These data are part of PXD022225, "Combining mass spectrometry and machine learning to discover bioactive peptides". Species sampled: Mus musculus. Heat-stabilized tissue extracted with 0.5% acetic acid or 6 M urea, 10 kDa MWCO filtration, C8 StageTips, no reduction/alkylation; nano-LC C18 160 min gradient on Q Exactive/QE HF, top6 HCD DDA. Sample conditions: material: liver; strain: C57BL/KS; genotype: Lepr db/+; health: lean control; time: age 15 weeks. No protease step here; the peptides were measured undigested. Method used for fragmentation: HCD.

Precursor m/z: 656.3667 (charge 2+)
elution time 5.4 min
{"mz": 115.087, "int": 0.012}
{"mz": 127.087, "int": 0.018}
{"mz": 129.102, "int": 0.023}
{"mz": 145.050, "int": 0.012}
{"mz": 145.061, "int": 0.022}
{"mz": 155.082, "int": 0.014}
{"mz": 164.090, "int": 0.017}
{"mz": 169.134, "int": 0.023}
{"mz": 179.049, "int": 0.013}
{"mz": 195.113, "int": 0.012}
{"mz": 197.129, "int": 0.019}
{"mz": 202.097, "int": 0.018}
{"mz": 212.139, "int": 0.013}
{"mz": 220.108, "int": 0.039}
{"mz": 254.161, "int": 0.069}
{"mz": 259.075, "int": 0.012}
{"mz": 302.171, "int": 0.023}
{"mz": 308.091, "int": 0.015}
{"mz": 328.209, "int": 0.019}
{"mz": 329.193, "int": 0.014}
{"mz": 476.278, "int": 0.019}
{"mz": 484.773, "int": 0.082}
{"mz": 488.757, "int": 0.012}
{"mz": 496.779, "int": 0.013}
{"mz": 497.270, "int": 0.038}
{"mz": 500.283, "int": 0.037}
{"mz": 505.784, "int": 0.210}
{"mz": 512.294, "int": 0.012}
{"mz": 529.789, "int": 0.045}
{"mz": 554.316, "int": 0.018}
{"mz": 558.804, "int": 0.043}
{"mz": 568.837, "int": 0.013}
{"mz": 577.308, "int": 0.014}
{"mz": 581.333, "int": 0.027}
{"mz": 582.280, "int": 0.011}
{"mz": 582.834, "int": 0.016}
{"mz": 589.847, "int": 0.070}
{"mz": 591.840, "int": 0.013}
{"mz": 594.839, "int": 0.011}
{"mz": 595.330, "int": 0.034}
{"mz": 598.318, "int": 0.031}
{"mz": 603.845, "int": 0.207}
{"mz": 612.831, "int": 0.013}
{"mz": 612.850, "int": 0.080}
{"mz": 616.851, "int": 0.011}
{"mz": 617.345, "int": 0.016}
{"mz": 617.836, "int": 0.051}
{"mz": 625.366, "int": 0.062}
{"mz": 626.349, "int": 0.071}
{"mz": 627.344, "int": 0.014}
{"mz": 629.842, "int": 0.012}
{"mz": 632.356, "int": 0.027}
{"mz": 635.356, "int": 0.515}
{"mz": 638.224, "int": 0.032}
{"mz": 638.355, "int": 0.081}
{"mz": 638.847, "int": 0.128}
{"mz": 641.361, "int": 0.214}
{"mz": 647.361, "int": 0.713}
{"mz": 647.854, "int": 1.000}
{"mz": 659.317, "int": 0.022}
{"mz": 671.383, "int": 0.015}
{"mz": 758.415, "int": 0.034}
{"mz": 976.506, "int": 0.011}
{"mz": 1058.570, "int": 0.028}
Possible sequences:
- PRGSRSAAARPVS - 90%
Formula: C53H94N22O17 | Calculated mass: 1310.7167 Da | Mass error: +1.6 ppm | Protein match: Coiled-coil-helix-coiled-coil-helix domain containing 10 (Chchd10, Q7TNL9) | Taxon: Mus musculus
Identified fragments:
{"mz": 115.087, "int": 0.012} [n/a]
{"mz": 127.087, "int": 0.018} [n/a]
{"mz": 129.102, "int": 0.023} [n/a]
{"mz": 145.050, "int": 0.012} [n/a]
{"mz": 145.061, "int": 0.022} [int. GS]
{"mz": 155.082, "int": 0.014} [n/a]
{"mz": 164.090, "int": 0.017} [n/a]
{"mz": 169.134, "int": 0.023} [int. PV-28]
{"mz": 179.049, "int": 0.013} [n/a]
{"mz": 195.113, "int": 0.012} [n/a]
{"mz": 197.129, "int": 0.019} [int. PV]
{"mz": 202.097, "int": 0.018} [n/a]
{"mz": 212.139, "int": 0.013} [n/a]
{"mz": 220.108, "int": 0.039} [n/a]
{"mz": 254.161, "int": 0.069} [b2]
{"mz": 259.075, "int": 0.012} [n/a]
{"mz": 302.171, "int": 0.023} [y3]
{"mz": 308.091, "int": 0.015} [n/a]
{"mz": 328.209, "int": 0.019} [n/a]
{"mz": 329.193, "int": 0.014} [n/a]
{"mz": 476.278, "int": 0.019} [n/a]
{"mz": 484.773, "int": 0.082} [n/a]
{"mz": 488.757, "int": 0.012} [n/a]
{"mz": 496.779, "int": 0.013} [b10-18^2+]
{"mz": 497.270, "int": 0.038} [b10-17^2+]
{"mz": 500.283, "int": 0.037} [n/a]
{"mz": 505.784, "int": 0.210} [b10^2+]
{"mz": 512.294, "int": 0.012} [n/a]
{"mz": 529.789, "int": 0.045} [y11^2+]
{"mz": 554.316, "int": 0.018} [b5]
{"mz": 558.804, "int": 0.043} [n/a]
{"mz": 568.837, "int": 0.013} [n/a]
{"mz": 577.308, "int": 0.014} [n/a]
{"mz": 581.333, "int": 0.027} [n/a]
{"mz": 582.280, "int": 0.011} [n/a]
{"mz": 582.834, "int": 0.016} [n/a]
{"mz": 589.847, "int": 0.070} [n/a]
{"mz": 591.840, "int": 0.013} [n/a]
{"mz": 594.839, "int": 0.011} [b12-18^2+]
{"mz": 595.330, "int": 0.034} [b12-17^2+]
{"mz": 598.318, "int": 0.031} [n/a]
{"mz": 603.845, "int": 0.207} [b12^2+]
{"mz": 612.831, "int": 0.013} [n/a]
{"mz": 612.850, "int": 0.080} [n/a]
{"mz": 616.851, "int": 0.011} [n/a]
{"mz": 617.345, "int": 0.016} [n/a]
{"mz": 617.836, "int": 0.051} [n/a]
{"mz": 625.366, "int": 0.062} [n/a]
{"mz": 626.349, "int": 0.071} [n/a]
{"mz": 627.344, "int": 0.014} [n/a]
{"mz": 629.842, "int": 0.012} [n/a]
{"mz": 632.356, "int": 0.027} [n/a]
{"mz": 635.356, "int": 0.515} [n/a]
{"mz": 638.224, "int": 0.032} [n/a]
{"mz": 638.355, "int": 0.081} [n/a]
{"mz": 638.847, "int": 0.128} [n/a]
{"mz": 641.361, "int": 0.214} [n/a]
{"mz": 647.361, "int": 0.713} [precursor-18^2+]
{"mz": 647.854, "int": 1.000} [precursor-17^2+]
{"mz": 659.317, "int": 0.022} [n/a]
{"mz": 671.383, "int": 0.015} [y7]
{"mz": 758.415, "int": 0.034} [y8]
{"mz": 976.506, "int": 0.011} [n/a]
{"mz": 1058.570, "int": 0.028} [y11]